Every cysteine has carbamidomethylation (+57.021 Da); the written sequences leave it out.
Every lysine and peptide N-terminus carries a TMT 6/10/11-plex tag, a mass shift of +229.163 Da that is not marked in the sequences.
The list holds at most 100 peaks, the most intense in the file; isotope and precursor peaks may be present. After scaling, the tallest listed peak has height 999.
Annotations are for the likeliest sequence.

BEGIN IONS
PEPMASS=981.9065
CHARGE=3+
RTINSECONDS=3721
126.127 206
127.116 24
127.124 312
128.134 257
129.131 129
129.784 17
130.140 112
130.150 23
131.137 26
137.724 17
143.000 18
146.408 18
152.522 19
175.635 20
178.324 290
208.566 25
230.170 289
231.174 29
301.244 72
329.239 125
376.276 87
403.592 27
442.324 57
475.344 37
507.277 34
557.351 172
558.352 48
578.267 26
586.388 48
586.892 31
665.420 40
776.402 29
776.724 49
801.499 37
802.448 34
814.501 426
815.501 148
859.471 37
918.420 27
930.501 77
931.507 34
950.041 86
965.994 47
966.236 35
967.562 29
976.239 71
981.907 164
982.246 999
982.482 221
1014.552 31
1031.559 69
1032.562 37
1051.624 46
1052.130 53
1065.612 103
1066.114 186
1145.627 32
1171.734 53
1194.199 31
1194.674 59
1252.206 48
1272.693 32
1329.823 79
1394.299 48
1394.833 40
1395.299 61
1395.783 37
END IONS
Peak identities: 814.50 = y6, 127.12 = reporter, 230.17 = intact tag, 128.13 = reporter, 126.13 = reporter, 1066.11 = b18++ isotope, 557.35 = b3, 981.91 = parent+++, 815.50 = y6 isotope, 129.13 = reporter, 329.24 = b1, 130.14 = reporter, 1065.61 = b18++, 376.28 = y1, 1329.82 = y9, 930.50 = b8, 301.24 = a1, 976.24 = parent-NH3+++, 1031.56 = b9, 442.32 = b2, 558.35 = b3 isotope, 586.39 = y7++, 665.42 = y9++, 859.47 = b7, 1032.56 = b9 isotope, 475.34 = y2, 931.51 = b8 isotope, 802.45 = b6, 1272.69 = b11, 586.89 = y7++ isotope, 1194.20 = y21++, 231.17 = intact tag isotope, 131.14 = reporter
Likeliest peptide: VIDGTSGATLQASALSAKPGGQVK
ID confidence: 99%
Lower-ranked matches: none close
Elemental formula: C120[13C]12H226N31[15N]3O40
Theoretical neutral mass: 2942.7009 Da
Error: -1.1 ppm
Bonds covered: 13 of 23
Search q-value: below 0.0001
Taxon: Homo sapiens
Order not shown by the fragments: G4-S6, L10-Q11, A12-L15, S16-A17, P19-Q22

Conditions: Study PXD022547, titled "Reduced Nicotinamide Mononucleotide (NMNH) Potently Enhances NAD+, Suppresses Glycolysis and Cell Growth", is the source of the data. Species sampled: Homo sapiens. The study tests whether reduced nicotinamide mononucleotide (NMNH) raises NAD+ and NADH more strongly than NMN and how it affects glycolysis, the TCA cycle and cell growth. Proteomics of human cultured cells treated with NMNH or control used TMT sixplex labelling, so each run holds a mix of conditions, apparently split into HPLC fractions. Recorded for this sample: material: cultured cells. Proteins were subjected to digestion with trypsin. Instrument: Orbitrap Fusion Lumos (fragmentation by HCD).